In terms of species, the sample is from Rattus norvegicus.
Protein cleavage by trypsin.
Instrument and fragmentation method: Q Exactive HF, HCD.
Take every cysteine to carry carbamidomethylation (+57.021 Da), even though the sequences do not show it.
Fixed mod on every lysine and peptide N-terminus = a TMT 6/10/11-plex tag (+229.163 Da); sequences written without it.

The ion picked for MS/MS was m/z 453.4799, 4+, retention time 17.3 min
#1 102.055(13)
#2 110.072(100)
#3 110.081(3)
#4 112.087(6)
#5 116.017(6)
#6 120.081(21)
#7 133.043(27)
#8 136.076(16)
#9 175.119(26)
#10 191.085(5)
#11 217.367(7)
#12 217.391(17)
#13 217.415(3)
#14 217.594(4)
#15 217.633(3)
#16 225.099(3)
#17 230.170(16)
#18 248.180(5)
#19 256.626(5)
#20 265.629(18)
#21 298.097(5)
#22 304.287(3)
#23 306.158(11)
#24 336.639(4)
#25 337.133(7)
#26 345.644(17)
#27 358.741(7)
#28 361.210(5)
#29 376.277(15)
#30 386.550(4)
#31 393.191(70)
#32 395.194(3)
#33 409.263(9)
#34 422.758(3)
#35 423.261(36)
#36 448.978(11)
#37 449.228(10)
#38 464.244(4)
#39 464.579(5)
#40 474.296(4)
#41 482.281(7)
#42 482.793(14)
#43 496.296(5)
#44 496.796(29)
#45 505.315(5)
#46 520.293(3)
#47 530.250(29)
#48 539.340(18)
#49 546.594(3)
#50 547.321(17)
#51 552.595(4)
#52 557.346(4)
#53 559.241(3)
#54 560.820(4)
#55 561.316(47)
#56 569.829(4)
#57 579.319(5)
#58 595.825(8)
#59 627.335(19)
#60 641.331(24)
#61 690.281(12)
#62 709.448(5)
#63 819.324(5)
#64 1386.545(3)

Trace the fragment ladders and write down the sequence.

Precursor m/z 453.4799, charge 4+, neutral mass 1809.890 Da.

Starting from water plus a proton (19.018), the y series reads from the C-terminus:
y1 175.119: +156.101 = R
y2 306.158: +131.039 = M
y3 393.191: +87.033 = S
y4 530.250: +137.059 = H
y5 690.281: +160.031 = C(+57.02)
y6 819.324: +129.043 = E
Difference between MH+ and the last y ion: 991.57 = a stretch of undetermined residues

These singly charged ions give only part of the sequence: [991.57 Da]ECHSMR.

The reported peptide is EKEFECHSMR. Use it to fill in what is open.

991.57: [TMT6plex]-EK[TMT6plex]EF, 991.574 by calculation
The whole peptide comes to 1809.891 Da, against 1809.890 measured.

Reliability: confident
Marked peaks: 110.072 = immonium H, 393.191 = y(3), 561.316 = b(5)^2, 423.261 = b(3)^2, 496.796 = b(4)^2, 530.250 = y(4), 133.043 = immonium C(cam), 175.119 = y(1), 641.331 = b(6)^2, 120.081 = immonium F, 265.629 = y(4)^2, 345.644 = y(5)^2, 230.170 = cleaved tag, 102.055 = immonium E, 690.281 = y(5), 306.158 = y(2), 448.978 = p-H2O^4, 449.228 = p-NH3^4, 358.741 = b(2)^2, 337.133 = y(5)-NH3^2, 112.087 = immonium R-NH3, 819.324 = y(6), 298.097 = CH internal, 256.626 = y(4)-H2O^2, 336.639 = y(5)-H2O^2, 225.099 = HS internal